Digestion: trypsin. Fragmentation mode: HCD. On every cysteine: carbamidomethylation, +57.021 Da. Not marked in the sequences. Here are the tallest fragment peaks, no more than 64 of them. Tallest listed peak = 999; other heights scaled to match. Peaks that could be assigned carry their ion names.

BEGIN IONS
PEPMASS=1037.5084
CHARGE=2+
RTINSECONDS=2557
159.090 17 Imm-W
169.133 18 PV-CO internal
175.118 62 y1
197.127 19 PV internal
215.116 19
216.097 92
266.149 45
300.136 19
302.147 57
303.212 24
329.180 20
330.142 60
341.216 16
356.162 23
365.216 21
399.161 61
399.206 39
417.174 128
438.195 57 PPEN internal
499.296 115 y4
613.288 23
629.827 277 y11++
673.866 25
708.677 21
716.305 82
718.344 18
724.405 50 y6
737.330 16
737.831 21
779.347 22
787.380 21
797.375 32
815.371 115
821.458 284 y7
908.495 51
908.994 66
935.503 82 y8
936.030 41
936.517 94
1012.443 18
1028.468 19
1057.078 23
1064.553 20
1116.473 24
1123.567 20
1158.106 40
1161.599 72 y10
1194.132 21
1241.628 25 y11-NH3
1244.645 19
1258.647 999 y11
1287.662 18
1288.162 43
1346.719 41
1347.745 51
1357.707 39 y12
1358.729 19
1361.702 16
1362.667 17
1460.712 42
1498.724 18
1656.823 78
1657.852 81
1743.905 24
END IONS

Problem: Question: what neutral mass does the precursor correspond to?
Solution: Subtract 1.00728 from the m/z and multiply the result by 2: 2073.002 Da.

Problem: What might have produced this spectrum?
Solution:
1. WSSPVCVPPENPPQPQVR (secure, 99%)